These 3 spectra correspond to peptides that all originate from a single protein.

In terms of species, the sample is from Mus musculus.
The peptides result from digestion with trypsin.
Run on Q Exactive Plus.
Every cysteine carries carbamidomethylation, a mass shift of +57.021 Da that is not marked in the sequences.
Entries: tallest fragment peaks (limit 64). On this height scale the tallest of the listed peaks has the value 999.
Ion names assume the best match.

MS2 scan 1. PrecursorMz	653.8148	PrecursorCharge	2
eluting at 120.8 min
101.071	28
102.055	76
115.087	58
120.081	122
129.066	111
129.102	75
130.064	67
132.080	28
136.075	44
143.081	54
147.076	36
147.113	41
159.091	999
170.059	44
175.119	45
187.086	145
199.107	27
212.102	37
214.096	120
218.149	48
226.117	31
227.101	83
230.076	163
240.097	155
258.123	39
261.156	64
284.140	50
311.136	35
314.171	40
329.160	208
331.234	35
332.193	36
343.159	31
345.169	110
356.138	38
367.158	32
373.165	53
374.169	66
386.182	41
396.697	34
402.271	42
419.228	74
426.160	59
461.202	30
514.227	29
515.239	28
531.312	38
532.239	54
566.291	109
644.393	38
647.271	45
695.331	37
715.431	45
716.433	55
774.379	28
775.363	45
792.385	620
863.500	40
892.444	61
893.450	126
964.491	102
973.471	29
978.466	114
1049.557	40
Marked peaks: 147.113 y_1 +K, 261.156 y_2 +N, 332.193 y_3 +A, 419.228 y_4 +S, 566.291 y_5 +F, 695.331 y_6 +E, 792.385 y_7 +P, 396.697 y_7(2+), 978.466 y_8 +W, 143.081 b_2 +AA, 329.160 b_3 +W, 515.239 b_4 +W, 129.102 y_1-H2O, 774.379 y_7-H2O, 775.363 y_7-NH3, 115.087 a_2, 199.107 int. PE-CO, 227.101 int. PE, 258.123 int. AW, 284.140 int. WP, 345.169 int. WW-CO, 373.165 int. WW, 374.169 int. PEF, 461.202 int. PEFS, 532.239 int. PEFSA, 102.055 Imm-E, 120.081 Imm-F, 159.091 Imm-W
Leading candidate: AAWWPEFSANK
Assignment confidence: confident
Likely also present: EQADFAIEALAK, 2+, precursor 653.34. Ions: 218.149 y_2, 331.234 y_3, 402.271 y_4, 531.312 y_5, 644.393 y_6, 715.431 y_7

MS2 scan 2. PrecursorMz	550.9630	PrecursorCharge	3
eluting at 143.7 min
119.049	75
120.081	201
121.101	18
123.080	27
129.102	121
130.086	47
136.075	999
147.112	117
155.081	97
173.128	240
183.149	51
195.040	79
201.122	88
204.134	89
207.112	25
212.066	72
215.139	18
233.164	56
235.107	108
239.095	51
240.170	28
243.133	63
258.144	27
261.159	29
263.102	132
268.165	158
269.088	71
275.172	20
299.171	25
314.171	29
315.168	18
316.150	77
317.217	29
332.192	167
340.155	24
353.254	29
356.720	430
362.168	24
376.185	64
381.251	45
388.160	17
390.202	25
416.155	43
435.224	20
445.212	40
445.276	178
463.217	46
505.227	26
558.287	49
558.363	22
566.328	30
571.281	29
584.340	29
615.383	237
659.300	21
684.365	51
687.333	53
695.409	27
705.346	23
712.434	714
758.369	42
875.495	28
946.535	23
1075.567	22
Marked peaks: 147.112 y_1 +K, 275.172 y_2 +Q, 332.192 y_3 +G, 445.276 y_4 +L, 558.363 y_5 +I, 615.383 y_6 +G, 712.434 y_7 +P, 356.720 y_7(2+), 875.495 y_8 +Y, 946.535 y_9 +A, 1075.567 y_10 +E, 201.122 b_2 +TV, 316.150 b_3 +D, 463.217 b_4 +F, 705.346 b_6 +LE, 129.102 y_1-H2O, 130.086 y_1-NH3, 258.144 y_2-NH3, 315.168 y_3-NH3, 695.409 y_7-NH3, 445.212 b_4-H2O, 558.287 b_5-H2O, 687.333 b_6-H2O, 758.369 b_7-H2O, 173.128 a_2, 435.224 a_4, 155.081 int. PG, 207.112 int. AY-CO, 215.139 int. LE-CO, 233.164 int. FL-CO, 235.107 int. AY, 243.133 int. LE, 261.159 int. FL, 263.102 int. DF, 268.165 int. PGI, 299.171 int. LGQ, 314.171 int. LEA, 362.168 int. VDF, 376.185 int. DFL, 381.251 int. PGIL, 390.202 int. FLE, 505.227 int. DFLE, 566.328 int. PGILGQ, 120.081 Imm-F, 136.075 Imm-Y
Leading candidate: TVDFLEAYPGILGQK
Assignment confidence: confident

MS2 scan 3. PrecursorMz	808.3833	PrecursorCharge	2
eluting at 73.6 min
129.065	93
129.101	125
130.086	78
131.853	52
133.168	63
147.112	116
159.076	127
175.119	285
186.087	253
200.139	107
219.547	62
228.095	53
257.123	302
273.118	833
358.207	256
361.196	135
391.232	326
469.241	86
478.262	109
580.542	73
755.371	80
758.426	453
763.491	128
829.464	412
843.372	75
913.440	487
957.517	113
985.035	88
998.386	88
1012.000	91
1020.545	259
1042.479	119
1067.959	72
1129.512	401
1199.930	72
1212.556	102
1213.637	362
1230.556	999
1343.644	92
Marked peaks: 147.112 y_1 +K, 391.232 y_3 +PF, 478.262 y_4 +S, 755.371 y_6 +YN, 913.440 y_8 +GT, 1042.479 y_9 +E, 1129.512 y_10 +S, 1230.556 y_11 +T, 1343.644 y_12 +I, 159.076 b_2 +TG, 273.118 b_3 +N, 129.101 y_1-H2O, 130.086 y_1-NH3, 1212.556 y_11-H2O, 469.241 b_5-H2O, 843.372 b_9-H2O
Leading candidate: TGNITSEGTYNSPFK
Assignment confidence: confident

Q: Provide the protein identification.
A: Peroxisomal acyl-coenzyme A oxidase 3 (Acox3, Q9EPL9).

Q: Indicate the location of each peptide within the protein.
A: TGNITSEGTYNSPFK (277-291), TVDFLEAYPGILGQK (485-499), AAWWPEFSANK (680-690).

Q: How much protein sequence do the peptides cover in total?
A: The peptides include 41 of the 700 residues of the protein (6%).